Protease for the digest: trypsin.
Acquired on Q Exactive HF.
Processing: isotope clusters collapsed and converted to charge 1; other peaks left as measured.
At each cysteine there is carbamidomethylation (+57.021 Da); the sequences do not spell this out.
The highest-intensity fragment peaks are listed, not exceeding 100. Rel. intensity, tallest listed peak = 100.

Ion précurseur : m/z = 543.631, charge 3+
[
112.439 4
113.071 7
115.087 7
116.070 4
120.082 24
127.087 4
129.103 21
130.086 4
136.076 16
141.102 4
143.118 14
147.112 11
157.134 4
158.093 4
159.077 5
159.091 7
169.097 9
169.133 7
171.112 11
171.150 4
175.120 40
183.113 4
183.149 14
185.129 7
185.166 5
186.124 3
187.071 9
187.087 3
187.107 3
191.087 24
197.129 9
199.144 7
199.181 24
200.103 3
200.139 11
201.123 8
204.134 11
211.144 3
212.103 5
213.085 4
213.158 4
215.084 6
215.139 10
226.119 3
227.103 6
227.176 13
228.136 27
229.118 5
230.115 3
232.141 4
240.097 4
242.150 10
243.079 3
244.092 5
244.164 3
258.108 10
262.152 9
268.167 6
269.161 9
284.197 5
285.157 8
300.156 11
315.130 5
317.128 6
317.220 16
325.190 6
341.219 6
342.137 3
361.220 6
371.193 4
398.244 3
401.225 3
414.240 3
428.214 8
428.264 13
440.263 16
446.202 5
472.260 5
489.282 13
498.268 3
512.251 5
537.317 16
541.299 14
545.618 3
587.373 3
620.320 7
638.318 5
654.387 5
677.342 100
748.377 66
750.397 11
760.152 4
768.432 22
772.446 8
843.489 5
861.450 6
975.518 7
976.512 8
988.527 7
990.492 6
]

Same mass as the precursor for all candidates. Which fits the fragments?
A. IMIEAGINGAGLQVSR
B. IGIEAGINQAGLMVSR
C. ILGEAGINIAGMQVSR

(C)
Number of matched b and y ions: 4 for A, 10 for B and 13 for C.

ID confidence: 99%
Labelled peaks: y1-NH3 = 158.093; y1 = 175.120; a2 = 199.181; b2 = 227.176; internal GEA-H2O = 240.097; internal AGI = 242.150; internal GEA = 258.108; y2 = 262.152; b3 = 284.197; internal GIN = 285.157; internal LGE = 300.156; internal GEAG = 315.130; internal GMQ = 317.128; internal INI = 341.219; y3 = 361.220; internal LGEA = 371.193; y4-NH3 = 472.260; y4 = 489.282; b6 = 541.299; y5 = 620.320; b7 = 654.387; y6 = 677.342; y7 = 748.377; b8 = 768.432; y9 = 975.518